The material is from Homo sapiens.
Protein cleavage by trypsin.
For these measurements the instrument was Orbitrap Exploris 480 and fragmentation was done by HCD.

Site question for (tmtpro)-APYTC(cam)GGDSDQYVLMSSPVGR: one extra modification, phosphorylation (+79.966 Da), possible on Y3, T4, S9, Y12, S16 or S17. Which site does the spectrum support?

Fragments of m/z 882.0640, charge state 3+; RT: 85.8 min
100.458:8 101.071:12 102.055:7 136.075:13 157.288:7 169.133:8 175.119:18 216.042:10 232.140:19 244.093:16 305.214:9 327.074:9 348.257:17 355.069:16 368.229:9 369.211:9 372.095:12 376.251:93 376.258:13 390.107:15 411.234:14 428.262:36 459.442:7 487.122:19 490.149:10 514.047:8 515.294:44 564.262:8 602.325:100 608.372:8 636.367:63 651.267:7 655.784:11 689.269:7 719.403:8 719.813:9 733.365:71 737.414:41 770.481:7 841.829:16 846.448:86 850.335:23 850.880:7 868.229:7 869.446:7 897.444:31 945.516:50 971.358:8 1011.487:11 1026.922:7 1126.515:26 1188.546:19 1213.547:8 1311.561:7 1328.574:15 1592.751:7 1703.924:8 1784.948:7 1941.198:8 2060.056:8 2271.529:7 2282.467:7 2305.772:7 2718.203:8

y10+ at 1188.546, b9+ at 1213.547 and b10+ at 1328.574 will fit Y12 but will not fit S9. Y12, not S16, is consistent with y6+ at 602.325, y7+ at 733.365 and y8+ at 846.448. Y12 fits y6+ at 602.325, y7+ at 733.365 and y8+ at 846.448; the alternative, S17, fails to. Assigned site Y12: (tmtpro)-APYTC(cam)GGDSDQY(ph)VLMSSPVGR.

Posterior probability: 0.99
Peak identities:
  101.07 immonium Q
  136.08 immonium Y
  175.12 y1+
  216.04 immonium Y(ph)
  232.14 y2+
  244.09 internal DQ
  305.21 whole tag
  348.26 a1+
  372.10 internal QY(ph)
  376.25 b1+
  390.11 internal C(cam)GGD
  411.23 y4-NH3+
  428.26 y4+
  487.12 internal DQY(ph)
  515.29 y5+
  602.33 y6+
  608.37 a3+
  636.37 b3+
  719.40 b4-H2O+
  733.37 y7+
  737.41 b4+
  846.45 y8+
  869.45 a5+
  897.44 b5+
  945.52 y9+
  1011.49 b7+
  1126.52 b8+
  1188.55 y10+
  1213.55 b9+
  1328.57 b10+